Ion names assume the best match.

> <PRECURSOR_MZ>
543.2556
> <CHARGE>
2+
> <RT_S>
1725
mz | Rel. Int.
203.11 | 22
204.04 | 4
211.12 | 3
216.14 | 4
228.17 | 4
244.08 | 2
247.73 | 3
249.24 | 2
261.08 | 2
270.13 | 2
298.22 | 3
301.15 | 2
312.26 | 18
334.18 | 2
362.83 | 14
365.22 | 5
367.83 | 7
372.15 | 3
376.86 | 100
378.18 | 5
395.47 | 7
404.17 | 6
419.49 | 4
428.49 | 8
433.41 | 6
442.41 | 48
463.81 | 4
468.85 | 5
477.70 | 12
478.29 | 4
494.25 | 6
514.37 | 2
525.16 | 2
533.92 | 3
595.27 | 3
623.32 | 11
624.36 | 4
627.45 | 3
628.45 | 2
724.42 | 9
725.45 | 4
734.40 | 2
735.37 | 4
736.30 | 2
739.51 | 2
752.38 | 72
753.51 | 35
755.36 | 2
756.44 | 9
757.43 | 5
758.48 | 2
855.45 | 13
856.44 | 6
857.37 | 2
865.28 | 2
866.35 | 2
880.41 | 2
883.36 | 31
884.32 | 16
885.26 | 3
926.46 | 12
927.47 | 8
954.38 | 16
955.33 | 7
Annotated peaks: 203.11 (y_2), 211.12 (b_2-17), 228.17 (b_2), 312.26 (b_5^2+), 334.18 (y_3), 365.22 (b_3), 376.86 (b_6^2+), 442.41 (b_7^2+), 477.70 (b_8^2+), 494.25 (b_4), 595.27 (a_5), 623.32 (b_5), 624.36 (b_5 isotope), 724.42 (a_6), 734.40 (b_6-18), 735.37 (b_6-17), 736.30 (b_6-17 isotope), 752.38 (b_6), 753.51 (b_6 isotope), 855.45 (a_7), 866.35 (b_7-17), 883.36 (b_7), 884.32 (b_7 isotope), 926.46 (a_8), 954.38 (b_8), 955.33 (b_8 isotope)
Interpretation: ARHEEEMAL, near certain, 99%
Calculated monoisotopic mass: 1084.4971 Da
Error: -0.5 ppm
Bond coverage: 7 of 8
Measured neutral mass: 1084.497 Da
Cleavage: one end was not made by the enzyme

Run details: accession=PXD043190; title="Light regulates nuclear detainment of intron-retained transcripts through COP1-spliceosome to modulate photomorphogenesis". In terms of species, the sample is from Arabidopsis thaliana. Sample conditions: genotype: DCS6 overexpression (YFP tag); treatment: immunoprecipitation bait DCS6 (YFP tag). Cleaved with trypsin. The measurements used Orbitrap Fusion as the mass spectrometer and HCD for fragmentation. The fragment scans are low resolution (about ±0.5 m/z).